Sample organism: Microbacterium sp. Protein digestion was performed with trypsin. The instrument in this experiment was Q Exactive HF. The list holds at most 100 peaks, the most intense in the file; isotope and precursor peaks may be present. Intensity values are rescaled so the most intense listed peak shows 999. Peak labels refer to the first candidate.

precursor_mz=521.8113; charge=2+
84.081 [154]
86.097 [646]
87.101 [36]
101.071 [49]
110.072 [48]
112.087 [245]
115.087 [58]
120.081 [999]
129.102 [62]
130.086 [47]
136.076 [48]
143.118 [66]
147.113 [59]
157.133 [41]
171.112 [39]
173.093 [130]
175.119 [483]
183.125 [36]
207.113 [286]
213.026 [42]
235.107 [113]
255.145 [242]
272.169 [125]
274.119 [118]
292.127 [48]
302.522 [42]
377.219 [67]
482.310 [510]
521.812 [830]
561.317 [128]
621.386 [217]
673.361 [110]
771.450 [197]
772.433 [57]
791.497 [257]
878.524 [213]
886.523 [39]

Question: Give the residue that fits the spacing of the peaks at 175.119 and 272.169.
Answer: The gap comes to 97.050. The residue that fits is proline (P), residue mass 97.053.

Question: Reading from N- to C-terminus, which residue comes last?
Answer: That is arginine (R).

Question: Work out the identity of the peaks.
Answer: y1 (175.119); y2 (272.169); y4 (482.310); b2 (235.107); b3 (292.127); b5 (561.317); b7 (771.450); y2-NH3 (255.145); y5-NH3 (621.386); y7-NH3 (791.497); y8-NH3 (878.524); b3-H2O (274.119); b7-H2O^2 (377.219); a2 (207.113); p^2 (521.812); internal-GI-CO (143.118); internal-GI (171.112); immonium L/I (86.097); immonium R-NH3 (112.087); immonium F (120.081); immonium L/I isotope (87.101)

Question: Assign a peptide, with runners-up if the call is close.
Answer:
- FSGIRPLPR, 99%

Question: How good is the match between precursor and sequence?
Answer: The error is -0.3 ppm, given a calculated m/z of 521.8115.

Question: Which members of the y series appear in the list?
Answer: y1, y2 and y4.

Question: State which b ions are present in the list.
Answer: b2, b3, b5 and b7.

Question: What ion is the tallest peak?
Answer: The identity of the m/z 120.081 peak is immonium F: the immonium ion of phenylalanine.